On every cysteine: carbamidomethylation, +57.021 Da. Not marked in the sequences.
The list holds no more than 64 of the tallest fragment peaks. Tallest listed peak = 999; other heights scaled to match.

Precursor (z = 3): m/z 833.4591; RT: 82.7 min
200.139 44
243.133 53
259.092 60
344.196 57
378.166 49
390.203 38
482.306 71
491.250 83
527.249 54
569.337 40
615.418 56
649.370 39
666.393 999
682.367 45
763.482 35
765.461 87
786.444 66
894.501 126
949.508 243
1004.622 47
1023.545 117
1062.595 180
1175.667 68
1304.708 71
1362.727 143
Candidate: KLLFLFLEDNELEEVPSPLPR, 0.90
Modifications: none
Molecular formula: C117H184N26O34
Cleavages seen: 9 of 20
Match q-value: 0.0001
Organism: Mus musculus
Measured neutral mass: 2497.355 Da
Residues whose order the peaks leave open: K1-L5, F6-E8, D9-E11, P18-R21
Peak assignments: 482.31: y4, 569.34: y5, 666.39: y6, 765.46: y7, 894.50: y8, 1023.55: y9, 615.42: b5, 1004.62: b8, 1362.73: b11, 649.37: y6-NH3, 243.13: internal-LE, 259.09: internal-EE, 390.20: internal-FLE

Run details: Organism: Mus musculus. Sample details: material: tibialis anterior muscle (pooled); extract: diGly (K-ε-GG) ubiquitin remnant peptide enrichment. Digestion of the proteins employed trypsin. Measured on Orbitrap Fusion Lumos (HCD).